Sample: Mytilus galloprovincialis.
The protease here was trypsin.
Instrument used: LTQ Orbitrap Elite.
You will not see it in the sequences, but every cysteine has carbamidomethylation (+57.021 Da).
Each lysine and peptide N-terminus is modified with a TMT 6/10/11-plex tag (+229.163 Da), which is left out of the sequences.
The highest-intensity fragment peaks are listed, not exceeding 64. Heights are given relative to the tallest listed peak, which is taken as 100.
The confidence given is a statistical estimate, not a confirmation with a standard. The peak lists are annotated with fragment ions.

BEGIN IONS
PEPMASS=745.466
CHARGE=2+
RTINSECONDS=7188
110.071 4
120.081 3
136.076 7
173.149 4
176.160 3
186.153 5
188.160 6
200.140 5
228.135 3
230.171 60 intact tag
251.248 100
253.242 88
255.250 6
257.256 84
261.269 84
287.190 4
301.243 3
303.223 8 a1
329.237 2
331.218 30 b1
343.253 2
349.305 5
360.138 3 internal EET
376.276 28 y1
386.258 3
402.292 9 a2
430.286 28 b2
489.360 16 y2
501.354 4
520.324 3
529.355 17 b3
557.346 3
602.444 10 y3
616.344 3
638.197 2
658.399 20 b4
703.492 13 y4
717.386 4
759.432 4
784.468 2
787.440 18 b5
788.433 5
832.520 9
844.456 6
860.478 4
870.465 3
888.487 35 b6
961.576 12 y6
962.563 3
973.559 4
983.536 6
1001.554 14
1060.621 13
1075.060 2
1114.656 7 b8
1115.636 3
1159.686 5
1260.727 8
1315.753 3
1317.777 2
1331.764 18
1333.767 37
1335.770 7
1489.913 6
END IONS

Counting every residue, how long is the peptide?
9 amino acid residues.

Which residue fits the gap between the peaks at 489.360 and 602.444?
The gap comes to 113.084. The residue that fits is leucine or isoleucine (L/I), residue mass 113.084.

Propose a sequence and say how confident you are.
{"TVVEETIIK": "almost certain"}

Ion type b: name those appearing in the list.
b1, b2, b3, b4, b5, b6 and b8.

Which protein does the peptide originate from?
SCP domain-containing protein (MGAL_10B020302, A0A8B6CZB4), residues 83 to 91.

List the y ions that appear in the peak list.
y1, y2, y3, y4 and y6.

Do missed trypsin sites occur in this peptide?
No.